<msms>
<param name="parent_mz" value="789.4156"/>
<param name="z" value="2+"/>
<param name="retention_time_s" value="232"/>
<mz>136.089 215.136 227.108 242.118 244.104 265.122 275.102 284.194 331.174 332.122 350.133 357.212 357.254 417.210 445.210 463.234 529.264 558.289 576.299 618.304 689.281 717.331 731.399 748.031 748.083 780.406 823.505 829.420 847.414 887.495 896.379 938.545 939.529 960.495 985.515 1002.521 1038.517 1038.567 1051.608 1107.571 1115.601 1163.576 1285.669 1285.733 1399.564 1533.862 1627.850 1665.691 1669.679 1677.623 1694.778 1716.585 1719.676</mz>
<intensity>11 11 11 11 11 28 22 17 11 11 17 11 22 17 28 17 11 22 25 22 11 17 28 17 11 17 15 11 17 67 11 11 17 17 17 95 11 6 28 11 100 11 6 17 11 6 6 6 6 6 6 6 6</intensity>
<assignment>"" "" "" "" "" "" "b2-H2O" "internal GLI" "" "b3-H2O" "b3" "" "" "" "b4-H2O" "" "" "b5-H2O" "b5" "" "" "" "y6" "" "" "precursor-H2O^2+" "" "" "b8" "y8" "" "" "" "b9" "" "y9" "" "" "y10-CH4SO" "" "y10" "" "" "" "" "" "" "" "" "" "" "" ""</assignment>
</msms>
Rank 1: EYGLIDGVIM(+15.99)NPLK 0.99
Mods: oxidation on M10
Calculated mass: 1576.8171 Da
Mass error: -0.3 ppm
Intensity explained: 53%
Bond coverage: 6 of 13
Observed mass: 1576.817 Da
Order not shown by the fragments: E1-G3, G7-V8, M10-K14

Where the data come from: The sample is from Arabidopsis thaliana. Phosphopeptide-enriched protein digests from Arabidopsis plants analysed by LC-MS/MS on a TripleTOF 5600. Digest: trypsin. Acquisition instrument: TripleTOF 5600.